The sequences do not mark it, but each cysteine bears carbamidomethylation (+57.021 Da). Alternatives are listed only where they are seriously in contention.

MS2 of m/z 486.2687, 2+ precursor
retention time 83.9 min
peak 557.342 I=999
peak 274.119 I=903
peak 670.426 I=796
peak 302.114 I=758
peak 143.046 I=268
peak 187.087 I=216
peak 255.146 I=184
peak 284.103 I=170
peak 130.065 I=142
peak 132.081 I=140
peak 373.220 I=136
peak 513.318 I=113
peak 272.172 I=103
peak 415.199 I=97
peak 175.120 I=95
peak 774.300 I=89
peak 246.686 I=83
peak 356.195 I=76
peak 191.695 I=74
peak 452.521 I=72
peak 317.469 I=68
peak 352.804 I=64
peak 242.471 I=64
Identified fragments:
557.342  y5
274.119  a2
670.426  y6
302.114  b2
255.146  y2-NH3
284.103  b2-H2O
373.220  y3
272.172  y2
415.199  b3
175.120  y1
356.195  y3-NH3
Ranking: {"DWLALTPR": 0.99}
PTMs: none | Precursor mass error: -0.8 ppm | Share of listed intensity explained: 76% | Cleavages seen: 5 of 7 | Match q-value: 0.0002 | Species: Trichoplusia ni | Observed mass: 970.523 Da | Stretches of unproven order: D1-W2, A4-L5

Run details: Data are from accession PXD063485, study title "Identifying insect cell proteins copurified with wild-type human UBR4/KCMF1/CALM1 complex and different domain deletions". Sample: Trichoplusia ni. Sample conditions: strain: High Five cells; material: purified recombinant human UBR4/KCMF1/CALM1 complex with copurified insect proteins; extract: HisTrap affinity and size-exclusion purification. The digest was prepared with Asp-N. The instrument in this experiment was Orbitrap Exploris 480; ions were fragmented by HCD.